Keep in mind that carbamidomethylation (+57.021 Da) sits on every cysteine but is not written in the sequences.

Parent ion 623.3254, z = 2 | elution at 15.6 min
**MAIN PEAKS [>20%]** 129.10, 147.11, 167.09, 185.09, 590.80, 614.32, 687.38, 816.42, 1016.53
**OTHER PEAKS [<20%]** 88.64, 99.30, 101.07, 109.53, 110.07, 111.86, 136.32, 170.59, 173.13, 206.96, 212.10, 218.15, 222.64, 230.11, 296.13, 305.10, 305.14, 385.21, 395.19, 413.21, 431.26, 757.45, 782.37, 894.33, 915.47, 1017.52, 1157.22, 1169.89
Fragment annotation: 147.11 -> y1 | 218.15 -> y2 | 431.26 -> y4 | 687.38 -> y7 | 816.42 -> y8 | 915.47 -> y9 | 1016.53 -> y10 | 230.11 -> b2 | 129.10 -> y1-H2O | 212.10 -> b2-H2O | 413.21 -> b4-NH3 | 101.07 -> a1 | 614.32 -> p-H2O++
What it could be:
1. QTTVEGAQNVAK	99%
Formula: C51H88N16O20
Calculated monoisotopic mass: 1244.6361 Da
Share of listed intensity explained: 60%
Bonds covered: 7 of 11
Organism: Psylliodes chrysocephalus
Observed mass: 1244.636 Da

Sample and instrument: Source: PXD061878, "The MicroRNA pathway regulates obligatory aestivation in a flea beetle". The biological material was derived from Psylliodes chrysocephalus. Recorded for this sample: material: whole body, adult females (pool of 4). Peptides were generated by digestion with trypsin. Mass spectrometer Q Exactive, fragmentation HCD.